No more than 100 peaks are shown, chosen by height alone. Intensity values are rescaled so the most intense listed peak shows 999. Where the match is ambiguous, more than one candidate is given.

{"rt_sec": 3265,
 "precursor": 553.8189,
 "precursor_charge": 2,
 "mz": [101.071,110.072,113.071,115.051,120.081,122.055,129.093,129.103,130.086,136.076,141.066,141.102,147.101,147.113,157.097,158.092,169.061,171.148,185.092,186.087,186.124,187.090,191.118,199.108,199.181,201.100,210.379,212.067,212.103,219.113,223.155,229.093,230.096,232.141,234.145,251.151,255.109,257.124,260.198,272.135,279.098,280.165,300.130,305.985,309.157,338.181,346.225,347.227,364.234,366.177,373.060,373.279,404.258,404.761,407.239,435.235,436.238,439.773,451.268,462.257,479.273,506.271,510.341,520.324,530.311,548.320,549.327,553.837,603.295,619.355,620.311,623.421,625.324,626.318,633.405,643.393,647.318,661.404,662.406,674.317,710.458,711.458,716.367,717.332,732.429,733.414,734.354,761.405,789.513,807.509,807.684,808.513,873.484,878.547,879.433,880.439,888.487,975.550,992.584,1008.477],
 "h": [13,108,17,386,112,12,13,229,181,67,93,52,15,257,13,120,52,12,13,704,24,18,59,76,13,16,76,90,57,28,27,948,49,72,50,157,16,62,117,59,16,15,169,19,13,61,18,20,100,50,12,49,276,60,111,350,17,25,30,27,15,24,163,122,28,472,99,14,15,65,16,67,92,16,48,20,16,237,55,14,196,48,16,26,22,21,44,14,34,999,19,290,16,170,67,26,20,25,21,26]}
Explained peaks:
- imm. H, 110.072
- b(1), 115.051
- y(1)-H2O, 129.103
- y(1)-NH3, 130.086
- y(1), 147.113
- int. PS-CO, 157.097
- int. NA-CO, 158.092
- int. PS, 185.092
- int. NA, 186.087
- int. NA isotope, 187.090
- a(2), 201.100
- b(2)-NH3, 212.067
- int. LH-CO, 223.155
- b(2), 229.093
- b(2) isotope, 230.096
- int. LH, 251.151
- y(2), 260.198
- a(3), 272.135
- b(3), 300.130
- int. SLH, 338.181
- int. LHI, 364.234
- y(3), 373.279
- y(7) 2+, 404.258
- y(7) 2+ isotope, 404.761
- int. PSLH, 435.235
- int. PSLH isotope, 436.238
- y(8) 2+, 439.773
- int. SLHI, 451.268
- y(4), 510.341
- int. PSLHI, 548.320
- int. PSLHI isotope, 549.327
- y(5), 623.421
- int. PSLHII, 661.404
- int. PSLHII isotope, 662.406
- y(6), 710.458
- y(6) isotope, 711.458
- b(7)-NH3, 717.332
- b(7), 734.354
- y(7)-H2O, 789.513
- y(7), 807.509
- y(7) isotope, 808.513
- y(8), 878.547
- y(9)-NH3, 975.550
- y(9), 992.584
Candidate sequences: {"[Carbamyl]-ANAPSLHIIK": "leaning, 75%", "anything else": "doubtful, 25%"}
Measured neutral mass: 1105.623 Da

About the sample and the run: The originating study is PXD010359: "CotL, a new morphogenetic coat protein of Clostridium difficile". Organism of origin: Clostridioides difficile 630. The digest was prepared with trypsin. Instrument = Q Exactive HF; fragmentation = HCD.